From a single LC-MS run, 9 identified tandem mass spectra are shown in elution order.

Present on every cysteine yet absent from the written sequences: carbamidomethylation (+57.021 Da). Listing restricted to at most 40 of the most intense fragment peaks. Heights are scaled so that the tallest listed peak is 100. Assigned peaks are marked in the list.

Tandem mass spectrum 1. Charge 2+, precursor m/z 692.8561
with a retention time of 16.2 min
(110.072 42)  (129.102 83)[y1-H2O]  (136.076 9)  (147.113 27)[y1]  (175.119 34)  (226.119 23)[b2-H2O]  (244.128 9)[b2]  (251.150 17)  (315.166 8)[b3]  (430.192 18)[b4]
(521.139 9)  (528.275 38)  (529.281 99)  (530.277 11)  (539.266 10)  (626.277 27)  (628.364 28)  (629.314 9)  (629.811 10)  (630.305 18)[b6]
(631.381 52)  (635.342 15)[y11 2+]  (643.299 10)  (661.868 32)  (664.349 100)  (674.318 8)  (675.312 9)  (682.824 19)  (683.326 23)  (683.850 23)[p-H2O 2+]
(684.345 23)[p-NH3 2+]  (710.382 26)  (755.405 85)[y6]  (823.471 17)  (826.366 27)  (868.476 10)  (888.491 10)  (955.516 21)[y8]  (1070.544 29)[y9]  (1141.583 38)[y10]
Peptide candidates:
1. DKADSLPERPEK (confidence 0.99)
PTMs: none; Chemical formula: C58H97N17O22; Stretches of unproven order: S5-L6, P7-E11

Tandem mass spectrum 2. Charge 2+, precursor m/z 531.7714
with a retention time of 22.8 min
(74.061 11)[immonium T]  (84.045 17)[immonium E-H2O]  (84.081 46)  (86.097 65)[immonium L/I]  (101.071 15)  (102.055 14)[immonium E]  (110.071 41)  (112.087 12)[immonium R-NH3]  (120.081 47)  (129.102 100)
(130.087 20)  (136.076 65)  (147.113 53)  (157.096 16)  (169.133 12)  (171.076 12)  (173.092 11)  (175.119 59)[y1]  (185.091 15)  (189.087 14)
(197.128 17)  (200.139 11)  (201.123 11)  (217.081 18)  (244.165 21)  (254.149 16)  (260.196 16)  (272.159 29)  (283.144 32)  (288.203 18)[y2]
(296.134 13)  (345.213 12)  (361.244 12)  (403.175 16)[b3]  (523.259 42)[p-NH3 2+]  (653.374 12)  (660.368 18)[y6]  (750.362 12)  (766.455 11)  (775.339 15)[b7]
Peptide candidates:
1. RMDAETALR (confidence 0.85)
PTMs: none; Chemical formula: C42H75N15O15S; Stretches of unproven order: R1-D3, A4-A7

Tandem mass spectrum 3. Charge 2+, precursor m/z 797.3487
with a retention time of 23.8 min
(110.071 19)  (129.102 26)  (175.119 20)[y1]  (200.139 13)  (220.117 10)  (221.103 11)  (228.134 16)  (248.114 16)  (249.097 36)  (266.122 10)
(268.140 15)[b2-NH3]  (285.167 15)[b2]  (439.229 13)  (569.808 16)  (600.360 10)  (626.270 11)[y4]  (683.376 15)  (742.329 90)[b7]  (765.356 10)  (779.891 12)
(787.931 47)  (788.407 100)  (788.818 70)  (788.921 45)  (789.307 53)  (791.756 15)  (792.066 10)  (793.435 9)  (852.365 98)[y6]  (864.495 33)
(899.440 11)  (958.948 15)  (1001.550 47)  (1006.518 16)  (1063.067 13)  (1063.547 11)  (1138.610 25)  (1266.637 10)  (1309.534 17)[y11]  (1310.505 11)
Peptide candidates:
1. QRPGMGDPEQCYR (confidence 0.90)
PTMs: only the fixed ones; Chemical formula: C64H100N22O22S2; Stretches of unproven order: Q1-R2, P3-D7, P8-E9, Q10-Y12
Probably mixed in: QVVQHHAQLIYTR (2+, m/z 796.94): 228.134 b2; 439.229 y3; 864.495 y7; 1001.550 y8; 1138.610 y9

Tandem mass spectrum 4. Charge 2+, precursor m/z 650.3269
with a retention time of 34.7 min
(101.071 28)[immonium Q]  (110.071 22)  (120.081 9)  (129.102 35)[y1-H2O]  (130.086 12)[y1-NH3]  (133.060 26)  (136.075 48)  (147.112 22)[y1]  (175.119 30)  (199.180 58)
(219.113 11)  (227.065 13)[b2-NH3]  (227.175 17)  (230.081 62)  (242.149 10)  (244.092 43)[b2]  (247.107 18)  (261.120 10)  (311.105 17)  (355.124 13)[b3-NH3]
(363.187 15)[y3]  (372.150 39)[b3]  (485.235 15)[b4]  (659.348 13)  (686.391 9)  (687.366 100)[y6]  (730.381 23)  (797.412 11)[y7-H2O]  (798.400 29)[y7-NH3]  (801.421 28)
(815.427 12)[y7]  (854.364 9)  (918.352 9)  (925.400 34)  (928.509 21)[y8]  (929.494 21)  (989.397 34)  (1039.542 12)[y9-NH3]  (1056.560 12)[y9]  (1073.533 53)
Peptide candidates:
1. DQQLQPNLSEK (confidence 0.90)
PTMs: none; Chemical formula: C54H90N16O21; Stretches of unproven order: D1-Q2, P6-L8, S9-E10

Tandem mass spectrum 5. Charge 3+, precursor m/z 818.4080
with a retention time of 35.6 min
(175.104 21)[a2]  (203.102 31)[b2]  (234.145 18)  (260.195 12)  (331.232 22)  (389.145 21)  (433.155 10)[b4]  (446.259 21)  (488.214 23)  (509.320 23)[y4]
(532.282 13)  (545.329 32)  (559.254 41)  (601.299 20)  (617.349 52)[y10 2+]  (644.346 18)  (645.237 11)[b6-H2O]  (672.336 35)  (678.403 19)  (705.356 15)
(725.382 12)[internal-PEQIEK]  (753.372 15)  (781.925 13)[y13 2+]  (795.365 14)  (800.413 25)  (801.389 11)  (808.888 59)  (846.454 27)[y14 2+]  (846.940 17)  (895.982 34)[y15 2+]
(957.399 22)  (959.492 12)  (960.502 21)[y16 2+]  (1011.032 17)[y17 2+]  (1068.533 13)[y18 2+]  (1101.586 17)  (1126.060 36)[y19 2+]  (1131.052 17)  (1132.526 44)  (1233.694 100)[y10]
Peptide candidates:
1. TTDDTEVEESIPEQIEKPHKK (confidence 0.90)
PTMs: none; Chemical formula: C104H169N27O41; Stretches of unproven order: E9-I11, P12-K17, P18-K21

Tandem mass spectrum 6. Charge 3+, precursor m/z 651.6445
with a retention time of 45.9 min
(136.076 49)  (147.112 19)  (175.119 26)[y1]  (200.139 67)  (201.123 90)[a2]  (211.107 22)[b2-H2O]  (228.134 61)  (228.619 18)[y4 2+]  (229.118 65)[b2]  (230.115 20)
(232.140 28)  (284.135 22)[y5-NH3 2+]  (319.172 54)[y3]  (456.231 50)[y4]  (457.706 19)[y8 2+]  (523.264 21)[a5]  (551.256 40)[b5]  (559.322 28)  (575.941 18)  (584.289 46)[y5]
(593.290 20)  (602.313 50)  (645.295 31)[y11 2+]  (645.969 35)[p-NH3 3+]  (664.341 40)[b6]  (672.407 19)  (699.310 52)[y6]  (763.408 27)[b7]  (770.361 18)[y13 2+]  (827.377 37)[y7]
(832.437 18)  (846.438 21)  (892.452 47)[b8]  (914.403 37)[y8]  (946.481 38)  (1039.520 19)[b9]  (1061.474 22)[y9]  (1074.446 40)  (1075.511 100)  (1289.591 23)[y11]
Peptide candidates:
1. DLANHIVEFSQDQHGSR (confidence 0.99)
PTMs: none; Chemical formula: C82H125N27O29; Stretches of unproven order: D1-L2, A3-N4, G15-S16

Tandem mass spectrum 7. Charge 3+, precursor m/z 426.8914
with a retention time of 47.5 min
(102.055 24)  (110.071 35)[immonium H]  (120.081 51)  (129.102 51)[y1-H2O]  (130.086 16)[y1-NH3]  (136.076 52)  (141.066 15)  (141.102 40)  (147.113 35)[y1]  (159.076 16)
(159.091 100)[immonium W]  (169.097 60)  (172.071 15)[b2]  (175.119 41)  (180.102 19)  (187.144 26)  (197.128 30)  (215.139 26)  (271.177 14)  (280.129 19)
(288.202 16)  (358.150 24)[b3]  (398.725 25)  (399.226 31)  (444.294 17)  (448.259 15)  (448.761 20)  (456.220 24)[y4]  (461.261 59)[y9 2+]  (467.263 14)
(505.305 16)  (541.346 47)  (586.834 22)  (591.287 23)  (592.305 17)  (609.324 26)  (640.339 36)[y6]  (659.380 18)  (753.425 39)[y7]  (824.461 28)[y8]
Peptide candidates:
1. NGWPAIAIHGDK (confidence 0.99)
PTMs: none; Chemical formula: C58H87N17O16; Stretches of unproven order: N1-G2, A7-I8, H9-D11

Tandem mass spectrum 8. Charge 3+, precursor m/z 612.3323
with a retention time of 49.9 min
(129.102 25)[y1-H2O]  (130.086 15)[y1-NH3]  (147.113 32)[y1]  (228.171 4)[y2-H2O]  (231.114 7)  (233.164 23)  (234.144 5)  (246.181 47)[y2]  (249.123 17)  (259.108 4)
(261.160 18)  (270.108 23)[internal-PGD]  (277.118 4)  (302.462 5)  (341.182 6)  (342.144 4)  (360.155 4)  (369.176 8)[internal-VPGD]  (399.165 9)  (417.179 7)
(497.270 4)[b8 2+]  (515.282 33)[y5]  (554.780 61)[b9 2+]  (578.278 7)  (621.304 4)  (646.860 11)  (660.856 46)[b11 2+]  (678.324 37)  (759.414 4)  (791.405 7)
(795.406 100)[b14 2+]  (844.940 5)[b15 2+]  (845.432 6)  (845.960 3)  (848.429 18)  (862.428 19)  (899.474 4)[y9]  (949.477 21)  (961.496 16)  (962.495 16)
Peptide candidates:
1. RRPYYTVGDLVPGDVK (confidence 0.90)
PTMs: none; Chemical formula: C83H131N23O24; Stretches of unproven order: R1-V7, L10-V11, P12-D14
Probably mixed in: EFTGLGNCLSK (2+, m/z 613.30): 234.144 y2; 277.118 b2; 621.304 y5; 678.324 y6; 791.405 y7; 848.429 y8; 949.477 y9

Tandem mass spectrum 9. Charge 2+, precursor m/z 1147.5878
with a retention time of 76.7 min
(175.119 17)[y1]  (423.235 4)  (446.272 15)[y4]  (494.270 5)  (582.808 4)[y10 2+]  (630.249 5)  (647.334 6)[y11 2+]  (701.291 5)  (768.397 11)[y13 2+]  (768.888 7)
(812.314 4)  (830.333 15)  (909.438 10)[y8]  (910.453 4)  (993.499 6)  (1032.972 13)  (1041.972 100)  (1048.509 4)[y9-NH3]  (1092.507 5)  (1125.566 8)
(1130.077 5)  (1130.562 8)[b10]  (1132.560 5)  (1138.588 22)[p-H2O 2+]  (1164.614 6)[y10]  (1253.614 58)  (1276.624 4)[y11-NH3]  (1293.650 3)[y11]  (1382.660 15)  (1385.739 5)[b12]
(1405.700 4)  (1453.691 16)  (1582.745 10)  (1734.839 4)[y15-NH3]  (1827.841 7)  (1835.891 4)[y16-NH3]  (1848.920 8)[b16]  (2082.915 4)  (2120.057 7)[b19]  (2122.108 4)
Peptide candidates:
1. LQSLTSELEEVRGNYESALR (confidence 0.90)
PTMs: none; Chemical formula: C97H160N28O36; Stretches of unproven order: L1-E7, L8-E9, V11-R12, G13-E16, S17-L19

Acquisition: Origin (species): Nasonia vitripennis. Peptides were produced with trypsin as the protease. Recorded on Q Exactive HF.